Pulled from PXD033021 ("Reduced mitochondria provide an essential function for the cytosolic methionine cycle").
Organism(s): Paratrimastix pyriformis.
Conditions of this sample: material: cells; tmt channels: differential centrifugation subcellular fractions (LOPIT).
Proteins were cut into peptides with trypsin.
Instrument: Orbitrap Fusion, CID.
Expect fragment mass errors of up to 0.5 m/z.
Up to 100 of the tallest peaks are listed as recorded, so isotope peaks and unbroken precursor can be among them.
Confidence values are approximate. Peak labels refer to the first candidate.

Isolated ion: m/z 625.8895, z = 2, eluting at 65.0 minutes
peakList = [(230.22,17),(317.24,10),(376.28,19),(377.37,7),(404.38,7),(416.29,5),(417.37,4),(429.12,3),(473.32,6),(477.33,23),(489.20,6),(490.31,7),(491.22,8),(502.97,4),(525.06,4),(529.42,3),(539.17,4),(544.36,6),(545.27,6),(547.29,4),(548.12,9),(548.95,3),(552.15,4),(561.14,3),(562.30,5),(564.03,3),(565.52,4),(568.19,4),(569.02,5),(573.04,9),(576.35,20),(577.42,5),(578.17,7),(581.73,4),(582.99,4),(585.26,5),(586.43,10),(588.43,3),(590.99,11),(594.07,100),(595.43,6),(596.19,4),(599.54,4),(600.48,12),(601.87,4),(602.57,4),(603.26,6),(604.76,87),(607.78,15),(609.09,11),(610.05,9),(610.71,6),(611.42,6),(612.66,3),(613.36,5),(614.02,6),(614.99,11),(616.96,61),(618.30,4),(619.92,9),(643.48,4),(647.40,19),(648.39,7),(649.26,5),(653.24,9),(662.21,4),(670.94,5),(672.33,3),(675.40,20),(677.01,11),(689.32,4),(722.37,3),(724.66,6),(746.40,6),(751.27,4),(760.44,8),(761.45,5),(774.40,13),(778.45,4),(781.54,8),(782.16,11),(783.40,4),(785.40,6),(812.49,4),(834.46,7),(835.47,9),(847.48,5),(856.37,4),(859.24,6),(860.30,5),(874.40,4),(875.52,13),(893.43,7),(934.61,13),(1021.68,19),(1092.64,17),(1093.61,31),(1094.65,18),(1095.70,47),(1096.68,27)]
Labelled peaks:
317.24	b(1)
376.28	y(1) or a(2)
404.38	b(2)
473.32	b(3)-18
477.33	y(2)
491.22	b(3)
576.35	y(3)
577.42	y(3) iso1
586.43	b(4)-18
616.96	parent-18(2+)
647.40	y(4)
648.39	y(4) iso1
675.40	b(5)
760.44	y(5)
761.45	y(5) iso1
774.40	b(6)
875.52	b(7)
934.61	y(7)
Interpretation: [TMT6plex]-SSSLAVTK[TMT6plex]
How sure: 99%
Other candidates: none close
Calculated mass: 1249.7647 Da | Mass error: -0.2 ppm | Matched intensity: 25% | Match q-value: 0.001 | Protein: acetyl-CoA C-acetyltransferase (PAPYR_10367, A0ABQ8U685) | Protein's organism: Paratrimastix pyriformis | Stretches of unproven order: none